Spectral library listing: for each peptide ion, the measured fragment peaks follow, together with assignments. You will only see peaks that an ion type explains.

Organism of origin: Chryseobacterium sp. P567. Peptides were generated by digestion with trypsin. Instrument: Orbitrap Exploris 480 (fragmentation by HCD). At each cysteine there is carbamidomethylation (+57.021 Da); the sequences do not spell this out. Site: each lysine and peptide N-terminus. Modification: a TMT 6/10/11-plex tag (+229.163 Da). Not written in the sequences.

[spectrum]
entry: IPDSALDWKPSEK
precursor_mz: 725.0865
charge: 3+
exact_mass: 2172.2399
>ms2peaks
159.091 Th, 3 W immonium / 230.170 Th, 100 intact tag / 300.119 Th, 3 int. PDS / 315.259 Th, 47 a1 / 343.254 Th, 69 b1 / 371.156 Th, 2 int. PDSA
376.276 Th, 12 y1 / 505.318 Th, 3 y2 / 523.834 Th, 7 y5²⁺ / 544.344 Th, 5 int. WK / 555.334 Th, 16 b3 / 592.350 Th, 5 y3
599.266 Th, 7 int. PDSALD / 616.874 Th, 63 y6²⁺ / 674.387 Th, 5 y7²⁺ / 689.403 Th, 70 y4 / 713.404 Th, 4 b5 / 719.083 Th, 3 parent-H2O³⁺
730.929 Th, 3 y8²⁺ / 742.929 Th, 17 b9²⁺ / 809.963 Th, 17 y10²⁺ / 826.484 Th, 2 b6 / 867.477 Th, 3 y11²⁺ / 906.998 Th, 3 y12-H2O²⁺
916.002 Th, 58 y12²⁺ / 923.509 Th, 5 b7-H2O / 941.513 Th, 25 b7 / 1046.662 Th, 5 y5 / 1232.743 Th, 3 y6 / 1347.769 Th, 3 y7
Confidence in the match: 0.99